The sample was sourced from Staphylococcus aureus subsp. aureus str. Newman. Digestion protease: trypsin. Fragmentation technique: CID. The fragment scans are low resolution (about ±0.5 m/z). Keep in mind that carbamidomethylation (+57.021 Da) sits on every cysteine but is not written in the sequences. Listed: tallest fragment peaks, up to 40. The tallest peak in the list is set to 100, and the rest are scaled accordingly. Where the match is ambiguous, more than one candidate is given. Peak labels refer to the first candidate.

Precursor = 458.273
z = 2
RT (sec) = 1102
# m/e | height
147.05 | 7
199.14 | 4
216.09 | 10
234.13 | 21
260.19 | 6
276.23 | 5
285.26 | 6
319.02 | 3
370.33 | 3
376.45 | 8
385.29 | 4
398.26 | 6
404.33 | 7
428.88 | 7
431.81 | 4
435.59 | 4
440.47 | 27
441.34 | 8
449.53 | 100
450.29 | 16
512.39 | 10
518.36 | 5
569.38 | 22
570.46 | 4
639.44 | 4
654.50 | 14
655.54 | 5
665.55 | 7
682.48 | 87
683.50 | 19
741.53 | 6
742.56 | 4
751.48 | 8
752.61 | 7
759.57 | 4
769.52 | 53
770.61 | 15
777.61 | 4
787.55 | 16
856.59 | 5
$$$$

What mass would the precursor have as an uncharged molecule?
914.531 Da [(m/z − 1.00728) × 2].

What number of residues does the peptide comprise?
Its length is 8 residues.

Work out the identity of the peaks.
  147.05 y1
  234.13 y2
  404.33 y4
  518.36 y5
  759.57 y7
  285.26 b2
  398.26 b3
  512.39 b4
  569.38 b5
  682.48 b6
  769.52 b7
  665.55 b6-NH3
  751.48 b7-H2O
  370.33 a3
  654.50 a6
  449.53 parent-H2O^2+
  570.46 b5 13C
  683.50 b6 13C
  770.61 b7 13C

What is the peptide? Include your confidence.
#1 RQINGLSK, confident, 99%

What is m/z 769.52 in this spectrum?
At m/z 769.52 the ion is b7, which denotes the first 7 residues (RQINGLS), charge 1+.